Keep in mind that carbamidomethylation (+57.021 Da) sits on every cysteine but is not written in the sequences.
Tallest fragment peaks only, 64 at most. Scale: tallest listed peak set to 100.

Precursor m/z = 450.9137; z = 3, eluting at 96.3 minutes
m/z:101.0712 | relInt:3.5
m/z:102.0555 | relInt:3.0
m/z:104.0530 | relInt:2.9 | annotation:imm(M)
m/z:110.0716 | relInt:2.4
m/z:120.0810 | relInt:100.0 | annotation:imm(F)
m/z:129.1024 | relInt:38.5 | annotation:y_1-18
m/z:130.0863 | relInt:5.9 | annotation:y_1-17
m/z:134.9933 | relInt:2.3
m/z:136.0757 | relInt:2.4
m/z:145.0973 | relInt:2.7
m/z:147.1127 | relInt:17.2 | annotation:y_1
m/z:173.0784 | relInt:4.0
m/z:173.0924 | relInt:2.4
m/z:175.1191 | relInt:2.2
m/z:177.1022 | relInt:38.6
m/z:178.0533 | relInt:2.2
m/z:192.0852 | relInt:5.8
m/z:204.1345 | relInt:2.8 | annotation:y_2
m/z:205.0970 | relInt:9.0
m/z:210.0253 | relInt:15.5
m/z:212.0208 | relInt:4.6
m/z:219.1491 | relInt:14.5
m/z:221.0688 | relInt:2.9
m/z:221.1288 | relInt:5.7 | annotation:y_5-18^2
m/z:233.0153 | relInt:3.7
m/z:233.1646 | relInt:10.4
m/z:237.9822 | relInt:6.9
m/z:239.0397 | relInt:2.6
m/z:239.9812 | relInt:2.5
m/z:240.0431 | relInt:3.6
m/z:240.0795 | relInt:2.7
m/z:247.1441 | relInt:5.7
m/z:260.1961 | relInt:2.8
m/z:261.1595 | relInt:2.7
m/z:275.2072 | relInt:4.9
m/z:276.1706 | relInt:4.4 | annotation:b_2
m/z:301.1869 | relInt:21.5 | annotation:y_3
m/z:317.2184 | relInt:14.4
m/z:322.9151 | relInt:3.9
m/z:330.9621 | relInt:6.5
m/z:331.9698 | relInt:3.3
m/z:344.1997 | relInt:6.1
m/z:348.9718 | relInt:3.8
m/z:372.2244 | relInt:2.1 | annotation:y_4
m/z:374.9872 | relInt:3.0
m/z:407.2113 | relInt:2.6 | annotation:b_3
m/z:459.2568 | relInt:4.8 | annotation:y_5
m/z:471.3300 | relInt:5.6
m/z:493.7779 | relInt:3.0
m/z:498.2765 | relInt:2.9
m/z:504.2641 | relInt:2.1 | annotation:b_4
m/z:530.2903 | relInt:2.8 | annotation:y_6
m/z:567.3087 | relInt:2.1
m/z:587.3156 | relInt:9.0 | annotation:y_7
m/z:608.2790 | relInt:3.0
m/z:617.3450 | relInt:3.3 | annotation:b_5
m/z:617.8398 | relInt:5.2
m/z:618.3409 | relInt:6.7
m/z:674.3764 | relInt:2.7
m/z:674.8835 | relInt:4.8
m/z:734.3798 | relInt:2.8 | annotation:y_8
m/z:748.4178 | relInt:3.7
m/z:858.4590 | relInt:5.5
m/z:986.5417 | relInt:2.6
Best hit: FKMPLFGASAPGK [99%]
Mods: none
Calculated monoisotopic mass: 1349.7166 Da
Intensity explained: 47%
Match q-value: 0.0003
Source protein: Protein AHNAK2 (AHNAK2, Q8IVF2)
Residues: 680-692
Taxon: Homo sapiens

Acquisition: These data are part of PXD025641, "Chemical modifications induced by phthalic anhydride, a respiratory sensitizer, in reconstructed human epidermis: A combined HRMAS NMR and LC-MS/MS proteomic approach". This sample is of Homo sapiens origin. Experimental condition: material: reconstructed human epidermis. Proteins were proteolysed with trypsin. Instrument | Q Exactive HF.